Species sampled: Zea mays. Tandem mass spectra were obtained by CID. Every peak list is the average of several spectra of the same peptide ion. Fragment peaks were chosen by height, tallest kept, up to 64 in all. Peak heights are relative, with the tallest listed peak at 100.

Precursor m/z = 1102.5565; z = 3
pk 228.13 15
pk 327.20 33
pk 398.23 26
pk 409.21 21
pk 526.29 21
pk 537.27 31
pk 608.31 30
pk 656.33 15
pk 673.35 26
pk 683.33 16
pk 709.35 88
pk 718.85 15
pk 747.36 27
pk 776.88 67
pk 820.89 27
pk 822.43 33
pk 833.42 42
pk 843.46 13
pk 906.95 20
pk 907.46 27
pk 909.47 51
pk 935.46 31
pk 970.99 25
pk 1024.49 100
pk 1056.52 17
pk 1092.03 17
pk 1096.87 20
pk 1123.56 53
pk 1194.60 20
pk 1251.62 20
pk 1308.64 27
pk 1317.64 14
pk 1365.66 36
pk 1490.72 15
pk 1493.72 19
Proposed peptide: NLVAQFGLLHSDQELFGAGGGAVDSITAQYAR
Confidence in the match: 99%
Modified residues: none | Formula: C146H225N41O47 | Calculated mass: 3304.6477 Da | Intensity explained: 97% | Backbone bonds with an ion: 22 of 31 | Residues whose order the peaks leave open: N1-L2, G7-L8, L9-E14, Y30-R32
Peak labels: {"b2": 228.13, "b3": 327.20, "b4": 398.23, "y3": 409.21, "b5": 526.29, "y4": 537.27, "y5": 608.31, "b6-NH3": 656.33, "b6": 673.35, "y14++": 683.33, "y6": 709.35, "y15++": 718.85, "y16++": 747.36, "b14++": 776.88, "y17++": 820.89, "y7": 822.43, "b15++": 833.42, "b8": 843.46, "b16++": 906.95, "b16++ 13C": 907.46, "y8": 909.47, "b17++": 935.46, "b18++": 970.99, "y9": 1024.49, "b21++": 1056.52, "b22++": 1092.03, "parent-NH3+++": 1096.87, "y10": 1123.56, "y11": 1194.60, "y12": 1251.62, "y13": 1308.64, "y14": 1365.66, "y16": 1493.72}